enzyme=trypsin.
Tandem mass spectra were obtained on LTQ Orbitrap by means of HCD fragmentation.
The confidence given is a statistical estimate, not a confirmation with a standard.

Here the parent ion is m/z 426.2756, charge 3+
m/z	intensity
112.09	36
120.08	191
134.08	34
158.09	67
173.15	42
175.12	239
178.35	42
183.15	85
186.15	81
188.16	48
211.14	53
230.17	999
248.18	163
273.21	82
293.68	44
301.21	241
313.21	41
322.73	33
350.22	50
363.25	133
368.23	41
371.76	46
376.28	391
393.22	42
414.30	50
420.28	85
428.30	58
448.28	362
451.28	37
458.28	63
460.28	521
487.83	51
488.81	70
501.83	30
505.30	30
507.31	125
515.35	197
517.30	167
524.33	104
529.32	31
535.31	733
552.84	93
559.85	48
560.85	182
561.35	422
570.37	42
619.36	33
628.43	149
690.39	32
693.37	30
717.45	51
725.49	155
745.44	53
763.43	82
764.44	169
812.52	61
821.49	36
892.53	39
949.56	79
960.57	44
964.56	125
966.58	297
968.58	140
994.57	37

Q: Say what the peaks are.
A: 376.28 -> y1, 371.76 -> y4(2+), 488.81 -> y6(2+), 301.21 -> b1, 448.28 -> b2, 535.31 -> b3, 745.44 -> b5, 451.28 -> b6(2+), 515.35 -> y2-NH3, 628.43 -> y3-NH3, 725.49 -> y4-NH3, 363.25 -> y4-NH3(2+), 812.52 -> y5-NH3, 517.30 -> b3-H2O, 273.21 -> a1, 507.31 -> a3, 717.45 -> a5, 112.09 -> imm R-NH3, 120.08 -> imm F, 230.17 -> cleaved tag

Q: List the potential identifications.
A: [TMT6plex]-AFSPLRK[TMT6plex] (very strong)

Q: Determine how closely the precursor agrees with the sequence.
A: That is an error of -1.5 ppm, since the calculated m/z is 426.2762.

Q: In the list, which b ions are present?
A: b1, b2, b3, b5 and b6.

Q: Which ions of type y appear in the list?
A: y1, y4 and y6.